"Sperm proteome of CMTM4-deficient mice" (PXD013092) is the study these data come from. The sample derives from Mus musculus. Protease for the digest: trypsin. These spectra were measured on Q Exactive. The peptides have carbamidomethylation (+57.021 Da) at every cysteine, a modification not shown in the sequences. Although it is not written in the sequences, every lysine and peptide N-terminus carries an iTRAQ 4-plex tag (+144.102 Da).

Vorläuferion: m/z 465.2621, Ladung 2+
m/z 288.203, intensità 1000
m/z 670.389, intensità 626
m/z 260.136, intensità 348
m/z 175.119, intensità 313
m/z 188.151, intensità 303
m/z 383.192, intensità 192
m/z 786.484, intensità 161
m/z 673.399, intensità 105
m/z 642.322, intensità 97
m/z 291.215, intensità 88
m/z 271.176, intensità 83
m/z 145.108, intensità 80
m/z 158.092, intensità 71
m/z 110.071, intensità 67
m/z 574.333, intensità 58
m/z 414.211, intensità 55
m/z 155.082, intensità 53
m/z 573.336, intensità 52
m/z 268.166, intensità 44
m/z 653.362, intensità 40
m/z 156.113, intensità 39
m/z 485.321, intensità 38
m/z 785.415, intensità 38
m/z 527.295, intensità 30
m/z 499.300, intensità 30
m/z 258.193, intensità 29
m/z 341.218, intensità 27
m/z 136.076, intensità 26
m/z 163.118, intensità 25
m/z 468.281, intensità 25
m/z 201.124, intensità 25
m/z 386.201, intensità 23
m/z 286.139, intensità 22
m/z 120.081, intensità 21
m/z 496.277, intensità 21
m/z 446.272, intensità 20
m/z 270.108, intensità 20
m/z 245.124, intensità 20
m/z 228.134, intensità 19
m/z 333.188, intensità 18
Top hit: DPGLDLR [very high, 99%]
Precursor error: -0.4 ppm; Intensity explained: 73%; Bonds covered: 6 of 6; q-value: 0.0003; Observed mass: 928.510 Da
Fragment matches: 145.11 intact tag, 155.08 int PG, 158.09 y1-NH3+, 175.12 y1+, 260.14 b1+, 268.17 int PGL, 271.18 y2-NH3+, 286.14 int GLD, 288.20 y2+, 383.19 int PGLD, 386.20 y3-NH3+, 414.21 b3+, 496.28 int PGLDL, 499.30 a4+, 527.30 b4+, 573.34 y5+, 642.32 b5+, 653.36 y6-NH3+, 670.39 y6+